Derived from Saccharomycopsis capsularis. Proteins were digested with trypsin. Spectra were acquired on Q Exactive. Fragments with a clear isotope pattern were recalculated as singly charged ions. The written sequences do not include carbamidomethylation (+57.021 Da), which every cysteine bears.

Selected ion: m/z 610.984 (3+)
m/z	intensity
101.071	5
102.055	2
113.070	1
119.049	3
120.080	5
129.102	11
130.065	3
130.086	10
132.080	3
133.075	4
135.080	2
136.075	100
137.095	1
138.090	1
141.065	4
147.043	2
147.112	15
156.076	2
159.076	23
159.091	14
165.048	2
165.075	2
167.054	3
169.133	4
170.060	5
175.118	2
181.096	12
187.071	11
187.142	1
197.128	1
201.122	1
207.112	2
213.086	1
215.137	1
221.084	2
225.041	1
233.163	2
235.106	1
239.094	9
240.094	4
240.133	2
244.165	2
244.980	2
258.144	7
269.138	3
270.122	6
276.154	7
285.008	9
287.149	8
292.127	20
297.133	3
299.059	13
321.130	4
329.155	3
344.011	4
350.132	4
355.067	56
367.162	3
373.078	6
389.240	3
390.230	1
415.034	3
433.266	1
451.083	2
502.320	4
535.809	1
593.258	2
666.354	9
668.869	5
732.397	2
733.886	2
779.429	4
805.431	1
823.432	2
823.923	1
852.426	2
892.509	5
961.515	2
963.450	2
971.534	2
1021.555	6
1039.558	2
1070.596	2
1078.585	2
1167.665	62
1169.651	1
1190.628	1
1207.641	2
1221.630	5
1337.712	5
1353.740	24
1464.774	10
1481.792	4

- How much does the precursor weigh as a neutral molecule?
  With 1.00728 as the proton mass, (m/z − 1.00728) × 3 = 1829.930 Da.

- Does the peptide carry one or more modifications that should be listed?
  No modifications to list.

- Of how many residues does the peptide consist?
  The peptide has 15 residues.

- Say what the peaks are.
  - 147.112: y1 +K
- 276.154: y2 +E
- 389.240: y3 +L
- 502.320: y4 +I
- 971.534: y8
- 535.809: y9(2+) +V
- 1167.665: y10 +P
- 1353.740: y11 +W
- 1481.792: y12 +Q
- 187.071: b2 +DA
- 350.132: b3 +Y
- 129.102: y1-H2O
- 130.086: y1-NH3
- 258.144: y2-H2O
- 130.065: y2-NH3(2+)
- 668.869: y11-NH3(2+)
- 1464.774: y12-NH3
- 732.397: y12-H2O(2+)
- 159.076: a2
- 169.133: PV-CO internal
- 197.128: PV internal
- 201.122: VT internal
- 207.112: AY-CO internal
- 213.086: PD internal
- 235.106: AY internal
- 292.127: YQ internal
- 666.354: PVTRPD internal
- 101.071: immonium Q
- 102.055: immonium E
- 136.075: immonium Y
- 159.091: immonium W

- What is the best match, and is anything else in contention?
  * DAYQWPVTRPDILEK	confident

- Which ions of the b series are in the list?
  b2 and b3.